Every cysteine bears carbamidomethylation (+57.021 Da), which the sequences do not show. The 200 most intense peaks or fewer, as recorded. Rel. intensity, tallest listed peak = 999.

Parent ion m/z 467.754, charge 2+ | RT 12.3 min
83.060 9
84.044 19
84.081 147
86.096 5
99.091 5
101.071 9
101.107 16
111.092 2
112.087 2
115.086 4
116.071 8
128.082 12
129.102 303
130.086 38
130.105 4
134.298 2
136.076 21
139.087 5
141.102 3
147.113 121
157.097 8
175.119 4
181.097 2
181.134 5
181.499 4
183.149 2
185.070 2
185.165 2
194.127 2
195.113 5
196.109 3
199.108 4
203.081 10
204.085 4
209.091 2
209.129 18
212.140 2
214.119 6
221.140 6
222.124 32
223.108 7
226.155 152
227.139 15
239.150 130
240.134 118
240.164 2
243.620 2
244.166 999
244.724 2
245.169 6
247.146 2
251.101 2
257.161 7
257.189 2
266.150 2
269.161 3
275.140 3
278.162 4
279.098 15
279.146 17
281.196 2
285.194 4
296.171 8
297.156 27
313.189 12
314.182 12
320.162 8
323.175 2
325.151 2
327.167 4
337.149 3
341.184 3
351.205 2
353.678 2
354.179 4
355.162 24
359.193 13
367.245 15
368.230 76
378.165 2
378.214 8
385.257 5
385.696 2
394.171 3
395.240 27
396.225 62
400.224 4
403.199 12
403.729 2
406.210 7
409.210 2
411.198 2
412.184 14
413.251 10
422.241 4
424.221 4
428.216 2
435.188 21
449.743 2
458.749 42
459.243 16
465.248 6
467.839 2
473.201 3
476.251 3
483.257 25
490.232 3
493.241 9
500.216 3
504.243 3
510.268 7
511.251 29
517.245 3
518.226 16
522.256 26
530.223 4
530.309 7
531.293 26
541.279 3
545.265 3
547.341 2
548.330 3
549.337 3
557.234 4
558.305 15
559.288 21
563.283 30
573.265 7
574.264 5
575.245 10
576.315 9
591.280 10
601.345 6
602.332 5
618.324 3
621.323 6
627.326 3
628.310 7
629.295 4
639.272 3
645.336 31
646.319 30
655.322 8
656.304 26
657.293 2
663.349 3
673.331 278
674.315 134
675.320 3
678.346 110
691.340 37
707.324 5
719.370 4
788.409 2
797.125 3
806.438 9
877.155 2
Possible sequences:
1. QKGVYDPK [0.99]
PTMs: none
Theoretical neutral mass: 933.4920 Da
Intensity explained: 79%
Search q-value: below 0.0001
Observed mass: 933.493 Da
Annotation: 147.113: y1, 244.166: y2, 359.193: y3, 522.256: y4, 621.323: y5, 678.346: y6, 806.438: y7, 257.161: b2, 314.182: b3, 413.251: b4, 576.315: b5, 691.340: b6, 129.102: y1-H2O, 130.086: y1-NH3, 226.155: y2-H2O, 227.139: y2-NH3, 341.184: y3-H2O, 504.243: y4-H2O, 239.150: b2-H2O, 240.134: b2-NH3, 296.171: b3-H2O, 297.156: b3-NH3, 395.240: b4-H2O, 396.225: b4-NH3, 558.305: b5-H2O, 559.288: b5-NH3, 673.331: b6-H2O, 674.315: b6-NH3, 385.696: b7-H2O^2+, 101.071: a1, 385.257: a4, 663.349: a6, 458.749: prec-H2O^2+, 459.243: prec-NH3^2+, 157.097: int(GV), 251.101: int(YD-CO), 279.098: int(YD), 285.194: int(KGV), 320.162: int(GVY), 378.165: int(VYD), 435.188: int(GVYD), 84.044: immonium Q-NH3, 84.081: immonium K-NH3, 101.107: immonium K, 136.076: immonium Y, 130.105: y1-H2O iso1, 245.169: y2 iso1, 675.320: b6-NH3 iso1

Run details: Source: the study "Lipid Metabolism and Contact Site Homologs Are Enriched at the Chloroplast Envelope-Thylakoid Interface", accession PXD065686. organism=Lathyrus oleraceus. The sample: material: chloroplast membrane fraction; extract: sucrose gradient membrane fraction, in-gel tryptic digest. Peptides were produced with trypsin as the protease. Which instrument? Orbitrap Eclipse.